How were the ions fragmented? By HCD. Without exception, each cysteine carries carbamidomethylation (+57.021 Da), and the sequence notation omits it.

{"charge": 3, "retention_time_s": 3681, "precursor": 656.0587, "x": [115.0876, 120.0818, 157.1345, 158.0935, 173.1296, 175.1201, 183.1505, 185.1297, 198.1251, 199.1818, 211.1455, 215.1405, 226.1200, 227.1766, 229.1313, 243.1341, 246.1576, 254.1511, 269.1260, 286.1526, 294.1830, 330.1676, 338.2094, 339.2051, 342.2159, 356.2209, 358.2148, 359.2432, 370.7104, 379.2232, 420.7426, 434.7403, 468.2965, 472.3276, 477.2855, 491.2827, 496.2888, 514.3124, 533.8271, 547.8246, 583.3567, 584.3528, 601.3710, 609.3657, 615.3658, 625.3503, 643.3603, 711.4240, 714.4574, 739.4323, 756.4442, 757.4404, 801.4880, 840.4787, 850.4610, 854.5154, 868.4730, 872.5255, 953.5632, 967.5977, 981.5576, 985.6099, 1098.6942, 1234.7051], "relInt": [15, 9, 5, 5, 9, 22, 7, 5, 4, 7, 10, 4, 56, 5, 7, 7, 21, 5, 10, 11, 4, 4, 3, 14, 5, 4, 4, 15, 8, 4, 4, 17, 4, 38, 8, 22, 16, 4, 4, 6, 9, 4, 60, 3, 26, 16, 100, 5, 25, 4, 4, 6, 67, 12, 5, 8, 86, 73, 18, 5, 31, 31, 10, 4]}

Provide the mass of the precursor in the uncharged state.
From (m/z − 1.00728) × 3 we get 1965.154 Da.

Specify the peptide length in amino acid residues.
17 amino acid residues.

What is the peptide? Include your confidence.
ERPLFPQILASIELLAR (almost certain, 99%)

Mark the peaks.
y1 +R 175.1201, y2 +A 246.1576, y3 +L 359.2432, y4 +L 472.3276, y5 +E 601.3710, y6 +I 714.4574, y7 +S 801.4880, y8 +A 872.5255, y9 +L 985.6099, y10 +I 1098.6942, b2 +ER 286.1526, b4 +PL 496.2888, b5 +F 643.3603, b6 2+ +P 370.7104, b7 +Q 868.4730, b7 2+ 434.7403, b8 +I 981.5576, b8 2+ 491.2827, b9 2+ +L 547.8246, y1-NH3 158.0935, y2-NH3 229.1313, y3-NH3 342.2159, y5-H2O 583.3567, y8-H2O 854.5154, y9-H2O 967.5977, b2-NH3 269.1260, b5-H2O 625.3503, b7-H2O 850.4610, b11-H2O 1234.7051, a4 468.2965, a5 615.3658, a7 840.4787, a8 953.5632, int(LA-CO) 157.1345, int(PL-CO) 183.1505, int(LA) 185.1297, int(PQ-CO) 198.1251, int(IL-CO) 199.1818, int(PL) 211.1455, int(IE-CO) 215.1405, int(PQ) 226.1200, int(IL) 227.1766, int(IE) 243.1341, int(SIE) 330.1676, int(IEL-H2O) 338.2094, int(PQI) 339.2051, int(IEL) 356.2209, int(PLF) 358.2148, imm. F 120.0818

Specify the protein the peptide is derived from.
Serine/threonine-protein kinase B-raf (BRAF, P15056), residues 703 to 719.

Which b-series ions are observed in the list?
b2, b4, b5, b6, b7, b8 and b9.